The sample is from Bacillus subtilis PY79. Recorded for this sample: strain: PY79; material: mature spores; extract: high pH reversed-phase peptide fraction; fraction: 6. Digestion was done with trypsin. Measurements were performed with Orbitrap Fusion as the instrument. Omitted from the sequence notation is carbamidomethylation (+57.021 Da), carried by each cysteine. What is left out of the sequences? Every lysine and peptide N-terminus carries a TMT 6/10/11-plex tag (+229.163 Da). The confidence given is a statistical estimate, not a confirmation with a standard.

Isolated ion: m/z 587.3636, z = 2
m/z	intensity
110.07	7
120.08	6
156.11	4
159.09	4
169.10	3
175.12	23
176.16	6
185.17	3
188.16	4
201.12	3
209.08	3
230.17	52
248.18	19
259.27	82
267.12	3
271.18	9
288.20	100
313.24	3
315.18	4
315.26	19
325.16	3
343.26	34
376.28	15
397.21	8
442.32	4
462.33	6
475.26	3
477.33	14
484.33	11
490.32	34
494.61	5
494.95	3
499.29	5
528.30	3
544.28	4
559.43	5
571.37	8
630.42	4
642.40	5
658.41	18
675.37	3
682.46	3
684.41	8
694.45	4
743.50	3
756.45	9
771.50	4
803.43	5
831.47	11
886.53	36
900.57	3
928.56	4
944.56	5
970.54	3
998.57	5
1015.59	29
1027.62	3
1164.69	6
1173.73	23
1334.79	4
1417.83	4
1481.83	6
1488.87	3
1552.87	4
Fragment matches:
120.08 → imm. F
169.10 → internal-PA
175.12 → y1
230.17 → cleaved tag
271.18 → y2-NH3
288.20 → y2
315.26 → a1
343.26 → b1
397.21 → internal-PAID
462.33 → a2
490.32 → b2
499.29 → y4-NH3
630.42 → a4
658.41 → b4
684.41 → y6
743.50 → a5
771.50 → b5
831.47 → y7
886.53 → b6
1173.73 → parent
Best candidate: IFPAIDIR
Confidence: 99%
Modified residues: only the fixed ones
Molecular formula: C53[13C]4H93N12[15N]O13
Calculated monoisotopic mass: 1172.7120 Da
Explained intensity: 55%
Protein: Transcription termination factor Rho (rho, Q03222)
Protein's organism: Bacillus subtilis
Measured neutral mass: 1172.713 Da
Residues the ladder does not order: P3-A4